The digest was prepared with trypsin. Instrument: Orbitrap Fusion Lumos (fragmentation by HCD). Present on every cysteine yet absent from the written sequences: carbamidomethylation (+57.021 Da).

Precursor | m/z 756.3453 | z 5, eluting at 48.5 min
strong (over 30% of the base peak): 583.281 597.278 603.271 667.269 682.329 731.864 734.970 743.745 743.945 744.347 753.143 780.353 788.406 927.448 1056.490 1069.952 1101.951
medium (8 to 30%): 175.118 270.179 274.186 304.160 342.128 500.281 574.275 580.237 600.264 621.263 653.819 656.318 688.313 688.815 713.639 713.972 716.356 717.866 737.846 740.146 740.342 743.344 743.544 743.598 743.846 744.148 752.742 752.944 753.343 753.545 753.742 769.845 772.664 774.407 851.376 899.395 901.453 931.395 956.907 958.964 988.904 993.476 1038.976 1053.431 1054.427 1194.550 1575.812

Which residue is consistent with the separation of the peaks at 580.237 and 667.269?
Gap of 87.032 observed, consistent with residue mass 87.032 for serine (S).

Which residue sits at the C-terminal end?
R = arginine.

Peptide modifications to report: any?
Yes. The peptide carries the following: oxidation on M28.

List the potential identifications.
#1 ELREQVGDEHIGVIPEDCYYKDQSHLSM[Oxidation]EER (99%)

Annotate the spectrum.
175.118 is y(1) | 270.179 is internal-IGV | 304.160 is y(2) | 342.128 is internal-PED | 580.237 is y(4) | 597.278 is b(10)++ | 603.271 is y(5)-CH4SO | 621.263 is y(14)+++ | 653.819 is b(11)++ | 656.318 is y(11)-CH4SO++ | 667.269 is y(5) | 682.329 is b(12)++ | 688.313 is y(11)++ | 688.815 is y(11)++ isotope | 716.356 is y(6)-CH4SO | 731.864 is b(13)++ | 734.970 is y(17)+++ | 737.846 is y(12)-CH4SO++ | 743.544 is prec-CH4SO^5 | 743.745 is prec-CH4SO^5 isotope | 743.945 is prec-CH4SO^5 2nd isotope | 744.148 is prec-CH4SO^5 3rd isotope | 752.742 is prec-H2O^5 | 752.944 is prec-NH3^5 | 753.143 is prec-NH3^5 isotope | 753.343 is prec-NH3^5 2nd isotope | 753.545 is prec-NH3^5 3rd isotope | 769.845 is y(12)++ | 772.664 is y(18)+++ | 780.353 is y(6) | 788.406 is b(14)++ | 851.376 is y(13)++ | 899.395 is y(7)-H2O | 901.453 is b(16)++ | 927.448 is b(8) | 931.395 is y(14)++ | 956.907 is y(15)-CH4SO++ | 958.964 is b(17)++ | 988.904 is y(15)++ | 1038.976 is b(18)++ | 1053.431 is y(16)++ | 1056.490 is b(9) | 1069.952 is y(17)-CH4SO++ | 1101.951 is y(17)++ | 1575.812 is b(14)

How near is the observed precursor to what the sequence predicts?
m/z (calc) = 756.3482; error = -3.8 ppm.

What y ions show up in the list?
y1, y2, y4, y5, y6, y11, y12, y13, y14, y15, y16, y17 and y18.

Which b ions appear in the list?
b8, b9, b10, b11, b12, b13, b14, b16, b17 and b18.